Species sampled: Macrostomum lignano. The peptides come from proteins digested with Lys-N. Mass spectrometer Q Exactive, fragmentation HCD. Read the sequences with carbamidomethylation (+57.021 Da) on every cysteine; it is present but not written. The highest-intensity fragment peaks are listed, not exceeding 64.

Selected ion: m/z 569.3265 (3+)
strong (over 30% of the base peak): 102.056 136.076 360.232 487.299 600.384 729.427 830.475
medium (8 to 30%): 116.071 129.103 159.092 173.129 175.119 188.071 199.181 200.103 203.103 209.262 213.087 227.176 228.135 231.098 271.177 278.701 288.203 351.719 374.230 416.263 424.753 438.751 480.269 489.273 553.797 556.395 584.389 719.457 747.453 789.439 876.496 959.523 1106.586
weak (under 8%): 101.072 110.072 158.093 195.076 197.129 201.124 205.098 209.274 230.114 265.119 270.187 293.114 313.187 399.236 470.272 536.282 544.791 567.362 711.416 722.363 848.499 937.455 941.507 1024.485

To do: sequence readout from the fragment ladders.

In neutral form, the 3+ precursor at m/z 569.3265 has a mass of 1704.958 Da.

The y series goes from the C-terminus, and its starting value is water plus a proton (19.018):
y1 175.119: +156.101 = R
y2 288.203: +113.084 = L/I
y3 416.263: +128.060 = Q
y4 487.299: +71.036 = A
y5 600.384: +113.085 = L/I
y6 729.427: +129.043 = E
y7 830.475: +101.048 = T
y8 959.523: +129.048 = E
Gap from the last y ion to MH+: 746.44 = a stretch of undetermined residues

Take a proton (1.007) as the start and read the b series from the N-terminus:
b? 584.389: +583.382 = a stretch of undetermined residues
b? 747.453: +163.064 = Y
b? 876.496: +129.043 = E
b? 1106.586: +230.090 = a gap that may be E + T, or M + V (this step gives no order)

These steps get as far as <583.382>YETELAQLR, leaving the gaps open. L stands for leucine or isoleucine, which have the same mass.

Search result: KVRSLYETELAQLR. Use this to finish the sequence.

KVRSL accounts for the 583.382 gap (calc. 583.381).
Its calculated mass is 1704.952 Da, and the precursor gives 1704.958.

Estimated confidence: 0.99
Peak annotations: 101.072 = Q immonium | 102.056 = E immonium | 136.076 = Y immonium | 158.093 = y_1-NH3 | 173.129 = internal SL-CO | 175.119 = y_1 | 200.103 = internal AQ | 201.124 = internal SL | 203.103 = internal ET-CO | 213.087 = internal ET-H2O | 231.098 = internal ET | 265.119 = internal YE-CO | 271.177 = y_2-NH3 | 288.203 = y_2 | 293.114 = internal YE | 313.187 = internal LAQ | 374.230 = b_6^2 | 399.236 = y_3-NH3 | 416.263 = y_3 | 438.751 = b_7^2 | 470.272 = y_4-NH3 | 487.299 = y_4 | 489.273 = b_8^2 | 544.791 = b_9-H2O^2 | 553.797 = b_9^2 | 556.395 = a_5 | 567.362 = b_5-NH3 | 584.389 = b_5 | 600.384 = y_5 | 711.416 = y_6-H2O | 719.457 = a_6 | 729.427 = y_6 | 747.453 = b_6 | 789.439 = y_13^2 | 830.475 = y_7 | 848.499 = a_7 | 876.496 = b_7 | 941.507 = y_8-H2O | 959.523 = y_8 | 1106.586 = b_9